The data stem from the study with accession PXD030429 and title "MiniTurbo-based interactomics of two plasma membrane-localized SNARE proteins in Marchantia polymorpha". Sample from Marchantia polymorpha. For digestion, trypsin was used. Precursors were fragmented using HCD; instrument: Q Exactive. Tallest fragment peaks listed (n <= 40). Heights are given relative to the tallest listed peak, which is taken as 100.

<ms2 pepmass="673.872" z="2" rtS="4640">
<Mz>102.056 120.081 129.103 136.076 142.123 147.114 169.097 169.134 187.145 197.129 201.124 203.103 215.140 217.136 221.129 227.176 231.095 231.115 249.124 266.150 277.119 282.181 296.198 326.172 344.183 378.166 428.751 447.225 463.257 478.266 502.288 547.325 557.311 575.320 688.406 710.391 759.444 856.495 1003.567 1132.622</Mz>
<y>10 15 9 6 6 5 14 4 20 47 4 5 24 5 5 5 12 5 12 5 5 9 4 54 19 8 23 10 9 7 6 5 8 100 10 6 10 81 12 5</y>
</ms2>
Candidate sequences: {"LTEFPALPPAYK": 0.99}
Modified residues: none; Formula: C66H99N13O17; Calculated mass: 1345.7282 Da; Intensity explained: 85%; Bond coverage: 8 of 11; Protein: PCI domain-containing protein (AXG93_1217s1130, A0A176VU50); Neutral mass: 1345.729 Da; Order not shown by the fragments: L1-T2, P9-Y11
Fragment annotation: 102.056 = imm(E); 120.081 = imm(F); 129.103 = y1-H2O+; 136.076 = imm(Y); 147.114 = y1+; 169.097 = int PA; 187.145 = a2+; 197.129 = b2-H2O+; 215.140 = b2+; 249.124 = int EF-CO; 266.150 = int PPA; 277.119 = int EF; 282.181 = int PAL; 326.172 = b3-H2O+; 344.183 = b3+; 378.166 = int TEF; 428.751 = y8++; 478.266 = y4+; 502.288 = y9++; 547.325 = int PALPPA; 575.320 = y5+; 688.406 = y6+; 759.444 = y7+; 856.495 = y8+; 1003.567 = y9+